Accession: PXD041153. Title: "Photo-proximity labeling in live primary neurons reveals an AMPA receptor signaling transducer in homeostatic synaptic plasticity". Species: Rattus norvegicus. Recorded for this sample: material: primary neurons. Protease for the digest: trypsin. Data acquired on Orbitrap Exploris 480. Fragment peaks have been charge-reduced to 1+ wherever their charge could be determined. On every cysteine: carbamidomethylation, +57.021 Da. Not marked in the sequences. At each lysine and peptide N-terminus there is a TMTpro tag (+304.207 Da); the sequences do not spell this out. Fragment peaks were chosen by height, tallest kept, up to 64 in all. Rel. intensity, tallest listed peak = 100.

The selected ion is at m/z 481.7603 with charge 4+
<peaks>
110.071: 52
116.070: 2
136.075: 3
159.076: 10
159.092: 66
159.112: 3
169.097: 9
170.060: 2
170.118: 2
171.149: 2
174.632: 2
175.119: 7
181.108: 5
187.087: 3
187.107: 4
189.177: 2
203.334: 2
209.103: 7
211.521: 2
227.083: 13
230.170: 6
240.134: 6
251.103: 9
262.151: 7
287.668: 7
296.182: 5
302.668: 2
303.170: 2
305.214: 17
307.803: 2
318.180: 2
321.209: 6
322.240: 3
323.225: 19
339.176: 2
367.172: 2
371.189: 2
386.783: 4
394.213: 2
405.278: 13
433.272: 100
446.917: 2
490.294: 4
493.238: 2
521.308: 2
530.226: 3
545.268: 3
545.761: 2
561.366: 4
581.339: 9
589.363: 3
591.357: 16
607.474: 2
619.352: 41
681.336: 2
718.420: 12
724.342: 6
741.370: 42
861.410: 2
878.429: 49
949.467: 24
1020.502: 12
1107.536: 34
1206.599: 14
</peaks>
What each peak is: {"y1 +R": 175.12, "y2 +S": 262.15, "y9": 949.47, "y11 +AS": 1107.54, "y12 +V": 1206.60, "b2 +GA": 433.27, "b3 +R": 589.36, "b4 +E": 718.42, "y11-H2O 2+": 545.27, "y11-NH3 2+": 545.76, "a2": 405.28, "intact tag": 305.21}
Likeliest peptide: GAREVASTPASSFPSR
Probability: 90%
Mass error: -0.7 ppm
Explained intensity: 33%
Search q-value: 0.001
Protein match: Epithelial sodium channel subunit alpha (Scnn1a, P37089)
Location: 628-643
Observed mass: 1923.012 Da
Residues whose order the peaks leave open: G1-A2, A6-S7, T8-P14